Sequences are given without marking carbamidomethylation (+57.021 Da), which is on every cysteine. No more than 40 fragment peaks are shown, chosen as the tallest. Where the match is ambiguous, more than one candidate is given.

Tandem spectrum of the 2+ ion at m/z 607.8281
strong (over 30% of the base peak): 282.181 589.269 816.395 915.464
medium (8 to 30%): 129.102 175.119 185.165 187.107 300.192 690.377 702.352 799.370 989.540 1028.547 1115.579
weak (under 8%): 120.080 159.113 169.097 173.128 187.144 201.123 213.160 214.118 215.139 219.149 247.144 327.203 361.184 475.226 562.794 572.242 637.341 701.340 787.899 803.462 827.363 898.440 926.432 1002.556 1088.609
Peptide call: VSIVNINNGER (prob. 99%)
Elemental formula: C50H87N17O18
Calculated mass: 1213.6415 Da
Error: +0.1 ppm
Backbone bonds with an ion: 9 of 10
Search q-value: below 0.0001
Taxon: Flavobacterium johnsoniae
Neutral mass: 1213.642 Da
Peak assignments: 159.113 (a2) | 169.097 (b2-18) | 173.128 (int(SI-28)) | 175.119 (y1) | 185.165 (int(IV-28)) | 187.107 (b2) | 201.123 (int(SI)) | 213.160 (int(IV)) | 214.118 (int(VN)) | 282.181 (b3-18) | 300.192 (b3) | 327.203 (int(IVN)) | 361.184 (y3) | 475.226 (y4) | 572.242 (y5-17) | 589.269 (y5) | 702.352 (y6) | 799.370 (y7-17) | 816.395 (y7) | 898.440 (y8-17) | 915.464 (y8) | 1028.547 (y9) | 1115.579 (y10)

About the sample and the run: Sample species: Flavobacterium johnsoniae UW101. Sample details: strain: UW101; extract: SDS-PAGE gel bands, trypsin digest. Cleaved with trypsin. Source instrument: Orbitrap Fusion Lumos.